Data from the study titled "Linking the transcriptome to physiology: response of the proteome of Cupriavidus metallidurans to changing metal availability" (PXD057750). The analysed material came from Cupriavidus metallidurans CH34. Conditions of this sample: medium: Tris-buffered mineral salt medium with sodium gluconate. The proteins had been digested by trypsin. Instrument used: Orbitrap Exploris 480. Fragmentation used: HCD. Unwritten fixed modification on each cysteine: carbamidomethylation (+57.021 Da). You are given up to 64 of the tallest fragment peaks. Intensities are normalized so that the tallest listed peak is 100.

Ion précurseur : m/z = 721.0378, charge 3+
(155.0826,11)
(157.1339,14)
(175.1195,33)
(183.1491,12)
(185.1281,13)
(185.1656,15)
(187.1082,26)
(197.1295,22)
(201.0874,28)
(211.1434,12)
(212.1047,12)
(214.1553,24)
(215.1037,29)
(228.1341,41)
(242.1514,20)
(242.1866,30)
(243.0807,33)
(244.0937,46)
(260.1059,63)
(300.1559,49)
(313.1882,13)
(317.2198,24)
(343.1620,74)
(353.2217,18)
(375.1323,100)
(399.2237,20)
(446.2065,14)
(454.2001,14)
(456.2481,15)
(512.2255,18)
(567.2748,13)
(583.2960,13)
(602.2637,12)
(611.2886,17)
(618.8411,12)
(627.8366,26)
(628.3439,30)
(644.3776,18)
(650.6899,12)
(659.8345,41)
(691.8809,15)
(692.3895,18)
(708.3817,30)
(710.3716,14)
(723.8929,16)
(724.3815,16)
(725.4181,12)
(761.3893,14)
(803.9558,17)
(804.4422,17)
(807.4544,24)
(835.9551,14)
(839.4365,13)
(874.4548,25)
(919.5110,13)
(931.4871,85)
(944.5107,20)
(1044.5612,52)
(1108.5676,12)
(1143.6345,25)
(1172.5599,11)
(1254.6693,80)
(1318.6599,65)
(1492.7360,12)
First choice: MQDVQLKPGGYHVMLM(+15.99)GLK
Conf.: 50%
Also possible: MQDVQLKPGGYHVM(+15.99)LMGLK, probability 50%
Too few site-determining ions to place the modification firmly.
Protein match: Copper chaperone PCu(A)C (Rmet_0137, Q1LS53); Residues: 97-115; Species: Cupriavidus metallidurans; Neutral mass: 2160.092 Da
Fragment annotation under the best match:
ion	m/z
internal PGG	212.1047
y2-H2O+	242.1866
b2-NH3+	243.0807
b2+	260.1059
y3+	317.2198
internal QDV	343.1620
b3+	375.1323
internal DVQL	456.2481
internal PGGYH	512.2255
b5+	602.2637
y12-CH4SO++	627.8366
y12-CH4SO++ iso1	628.3439
y12++	659.8345
y6+	708.3817
y13++	723.8929
y7+	807.4544
y15-NH3++	835.9551
y8+	944.5107
y12-CH4SO+	1254.6693
y12+	1318.6599